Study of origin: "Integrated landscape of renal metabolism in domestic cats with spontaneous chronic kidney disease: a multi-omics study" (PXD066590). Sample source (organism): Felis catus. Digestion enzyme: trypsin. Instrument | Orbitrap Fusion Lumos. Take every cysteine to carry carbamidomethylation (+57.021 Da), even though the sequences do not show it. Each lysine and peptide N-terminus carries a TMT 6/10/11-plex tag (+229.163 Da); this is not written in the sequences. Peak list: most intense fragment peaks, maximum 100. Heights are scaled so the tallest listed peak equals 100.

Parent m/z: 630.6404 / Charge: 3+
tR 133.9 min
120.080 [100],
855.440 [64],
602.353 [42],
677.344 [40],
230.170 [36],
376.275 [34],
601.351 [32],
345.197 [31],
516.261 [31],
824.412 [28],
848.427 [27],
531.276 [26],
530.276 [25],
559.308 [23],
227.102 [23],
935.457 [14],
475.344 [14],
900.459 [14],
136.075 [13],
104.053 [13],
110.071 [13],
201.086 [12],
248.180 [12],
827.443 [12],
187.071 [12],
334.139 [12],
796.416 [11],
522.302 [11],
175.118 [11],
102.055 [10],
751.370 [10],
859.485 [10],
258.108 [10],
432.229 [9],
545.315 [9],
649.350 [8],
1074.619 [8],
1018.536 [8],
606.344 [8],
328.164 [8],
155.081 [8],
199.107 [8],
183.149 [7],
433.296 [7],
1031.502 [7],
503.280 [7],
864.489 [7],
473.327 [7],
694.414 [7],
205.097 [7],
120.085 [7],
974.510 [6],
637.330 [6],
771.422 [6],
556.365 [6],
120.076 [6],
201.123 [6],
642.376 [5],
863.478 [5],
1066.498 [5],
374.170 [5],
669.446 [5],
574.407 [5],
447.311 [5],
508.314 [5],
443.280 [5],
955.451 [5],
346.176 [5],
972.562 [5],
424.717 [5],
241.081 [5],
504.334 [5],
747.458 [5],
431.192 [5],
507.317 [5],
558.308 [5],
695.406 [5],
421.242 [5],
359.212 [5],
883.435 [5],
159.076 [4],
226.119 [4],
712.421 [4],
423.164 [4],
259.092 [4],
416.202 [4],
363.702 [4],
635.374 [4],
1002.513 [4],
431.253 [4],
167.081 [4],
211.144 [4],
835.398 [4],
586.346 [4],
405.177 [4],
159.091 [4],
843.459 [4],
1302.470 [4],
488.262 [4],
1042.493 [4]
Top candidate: NGEFFMSPNDFVTR
P(correct): 99%
Mods: only the fixed ones | Chemical formula: C82[13C]4H125N20[15N]O25S | Monoisotopic mass: 1888.8981 Da | Precursor error: +0.7 ppm | Bonds covered: 9 of 13 | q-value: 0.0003
Peak annotations:
* 175.118 = y1 +R
* 522.302 = y4 +FVT
* 637.330 = y5 +D
* 751.370 = y6 +N
* 848.427 = y7 +P
* 424.717 = y7(2+)
* 935.457 = y8 +S
* 1066.498 = y9 +M
* 530.276 = b3 +NGE
* 677.344 = b4 +F
* 824.412 = b5 +F
* 955.451 = b6 +M
* 1042.493 = b7 +S
* 416.202 = y7-17(2+)
* 649.350 = a4
* 796.416 = a5
* 334.139 = int(GEF)
* 102.055 = imm. E
* 104.053 = imm. M
* 120.080 = imm. F
* 230.170 = intact tag